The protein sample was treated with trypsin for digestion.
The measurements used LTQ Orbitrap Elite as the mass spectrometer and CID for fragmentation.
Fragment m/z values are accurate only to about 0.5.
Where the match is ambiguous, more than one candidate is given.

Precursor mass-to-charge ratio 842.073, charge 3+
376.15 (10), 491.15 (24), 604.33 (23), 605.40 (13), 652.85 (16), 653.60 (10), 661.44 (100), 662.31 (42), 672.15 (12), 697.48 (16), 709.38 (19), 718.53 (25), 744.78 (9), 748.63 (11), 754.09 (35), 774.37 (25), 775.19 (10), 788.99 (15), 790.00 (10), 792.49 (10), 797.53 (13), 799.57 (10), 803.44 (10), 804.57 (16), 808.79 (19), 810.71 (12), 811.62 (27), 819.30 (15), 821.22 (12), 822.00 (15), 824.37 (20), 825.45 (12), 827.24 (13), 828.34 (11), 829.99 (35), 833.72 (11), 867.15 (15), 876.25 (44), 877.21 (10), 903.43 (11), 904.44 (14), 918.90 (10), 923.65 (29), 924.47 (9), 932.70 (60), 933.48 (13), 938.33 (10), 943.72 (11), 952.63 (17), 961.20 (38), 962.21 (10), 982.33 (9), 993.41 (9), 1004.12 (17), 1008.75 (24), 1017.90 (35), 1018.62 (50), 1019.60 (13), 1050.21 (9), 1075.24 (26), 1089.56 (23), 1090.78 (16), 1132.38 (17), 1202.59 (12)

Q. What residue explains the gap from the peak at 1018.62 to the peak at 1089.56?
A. For a gap of 70.94, the match is alanine (A), with residue mass 71.04.

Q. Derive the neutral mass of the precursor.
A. A neutral mass of 2523.197 Da follows from (m/z − 1.00728) × 3.

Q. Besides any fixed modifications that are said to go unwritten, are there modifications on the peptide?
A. No reportable modification.

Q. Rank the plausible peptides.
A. LSGEDRYETSLAIADEIGLDNDK, probability 99%

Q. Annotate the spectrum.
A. 376.15: y3+ | 491.15: y4+ | 604.33: y5+ | 661.44: y6+ | 662.31: y6+ iso1 | 718.53: b13++ | 754.09: b14++ | 774.37: y7+ | 775.19: y7+ iso1 | 803.44: b7-H2O+ | 811.62: b15++ | 821.22: b7+ | 876.25: b16++ | 903.43: y8+ | 932.70: b17++ | 961.20: b18++ | 1017.90: b19++ | 1018.62: y9+ | 1019.60: y9+ iso1 | 1075.24: b20++ | 1089.56: y10+ | 1132.38: b21++ | 1202.59: y11+

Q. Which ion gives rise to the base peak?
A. Identity of m/z 661.44: y6+ - the last 6 residues (GLDNDK), charge 1+.

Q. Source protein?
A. Precursor of the S-layer proteins (slpA, Q183M8), residues 508 to 530.